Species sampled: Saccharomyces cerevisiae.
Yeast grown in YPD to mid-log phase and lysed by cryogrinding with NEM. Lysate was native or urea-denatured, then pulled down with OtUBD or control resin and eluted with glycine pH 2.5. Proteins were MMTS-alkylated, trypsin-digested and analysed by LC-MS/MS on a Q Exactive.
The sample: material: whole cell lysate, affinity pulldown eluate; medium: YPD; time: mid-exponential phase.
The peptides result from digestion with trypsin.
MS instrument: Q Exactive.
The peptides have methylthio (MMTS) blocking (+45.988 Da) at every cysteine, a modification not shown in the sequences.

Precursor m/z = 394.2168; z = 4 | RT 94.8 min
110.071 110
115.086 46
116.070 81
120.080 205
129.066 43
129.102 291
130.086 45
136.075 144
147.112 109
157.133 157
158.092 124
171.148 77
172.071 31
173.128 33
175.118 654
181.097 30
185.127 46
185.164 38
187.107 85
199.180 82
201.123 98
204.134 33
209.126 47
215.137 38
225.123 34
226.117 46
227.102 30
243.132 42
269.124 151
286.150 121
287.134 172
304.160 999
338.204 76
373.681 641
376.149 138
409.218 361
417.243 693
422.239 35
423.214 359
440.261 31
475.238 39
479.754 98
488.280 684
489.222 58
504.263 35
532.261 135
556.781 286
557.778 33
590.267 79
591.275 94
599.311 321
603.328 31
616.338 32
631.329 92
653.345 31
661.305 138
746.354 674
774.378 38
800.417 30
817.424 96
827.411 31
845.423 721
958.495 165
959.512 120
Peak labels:
m/z 175.12: y1 +R
m/z 304.16: y2 +E
m/z 417.24: y3 +I
m/z 209.13: y3^2+
m/z 488.28: y4 +A
m/z 616.34: y5 +Q
m/z 532.26: b5
m/z 631.33: b6 +V
m/z 746.35: b7 +D
m/z 373.68: b7^2+
m/z 845.42: b8 +V
m/z 423.21: b8^2+
m/z 479.75: b9^2+ +L
m/z 158.09: y1-NH3
m/z 286.15: y2-H2O
m/z 287.13: y2-NH3
m/z 599.31: y5-NH3
m/z 827.41: b8-H2O
m/z 504.26: a5
m/z 817.42: a8
m/z 157.13: int. AI-CO
m/z 185.13: int. AI
m/z 215.14: int. IE-CO
m/z 225.12: int. IE-H2O
m/z 243.13: int. IE
m/z 110.07: Imm-H
Candidates:
#1 SGLHHVDVLQAIER - 99%
Modified residues: none
Share of listed intensity explained: 67%
Bonds covered: 9 of 13
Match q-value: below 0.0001
Source protein: Antiviral protein SKI8 (SKI8, Q02793)
Residues: 63-76
Organism: Saccharomyces cerevisiae
Neutral mass: 1572.838 Da
Order taken from the database: S1-H5